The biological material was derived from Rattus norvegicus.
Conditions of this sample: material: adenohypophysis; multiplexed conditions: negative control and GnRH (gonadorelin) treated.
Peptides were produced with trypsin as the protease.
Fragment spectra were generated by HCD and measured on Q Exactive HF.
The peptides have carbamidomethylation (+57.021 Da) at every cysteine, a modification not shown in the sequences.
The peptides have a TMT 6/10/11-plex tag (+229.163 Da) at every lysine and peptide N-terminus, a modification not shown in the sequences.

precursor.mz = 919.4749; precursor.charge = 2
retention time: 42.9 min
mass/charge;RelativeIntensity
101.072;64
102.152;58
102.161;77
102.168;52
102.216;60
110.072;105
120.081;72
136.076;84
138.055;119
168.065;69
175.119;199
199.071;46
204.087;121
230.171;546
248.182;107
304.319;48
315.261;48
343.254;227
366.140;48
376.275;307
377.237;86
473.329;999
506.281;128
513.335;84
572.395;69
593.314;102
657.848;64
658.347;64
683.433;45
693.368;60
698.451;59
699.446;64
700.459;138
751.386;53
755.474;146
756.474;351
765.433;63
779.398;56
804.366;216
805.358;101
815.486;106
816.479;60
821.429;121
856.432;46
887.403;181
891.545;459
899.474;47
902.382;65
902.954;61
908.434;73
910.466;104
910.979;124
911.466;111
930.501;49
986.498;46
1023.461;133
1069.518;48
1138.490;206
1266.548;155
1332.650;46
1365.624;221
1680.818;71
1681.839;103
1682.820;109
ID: FESWEDDQVPK
Estimated probability: 0.99
Modified residues: only the fixed ones | Molecular formula: C78[13C]8H126N16[15N]2O26 | Bonds covered: 10 of 10 | Source protein: Lipopolysaccharide-responsive and beige-like anchor protein (Lrba, A0A0G2JYR4) | Position in protein: 2303-2313 | Protein's organism: Rattus norvegicus | Observed mass: 1836.935 Da | Residues the ladder does not order: none
Assignments: 473.329 [y(2)] | 230.171 [tag ion] | 376.275 [y(1)] | 1365.624 [b(9)] | 1138.490 [b(7)] | 1266.548 [b(8)] | 700.459 [y(4)] | 1023.461 [b(6)] | 506.281 [b(2)] | 815.486 [y(5)] | 910.466 [precursor-H2O 2+] | 593.314 [b(3)] | 377.237 [b(1)] | 908.434 [b(5)] | 120.081 [imm F] | 572.395 [y(3)] | 101.072 [imm Q] | 779.398 [b(4)] | 930.501 [y(6)] | 1332.650 [y(9)] | 683.433 [y(4)-NH3]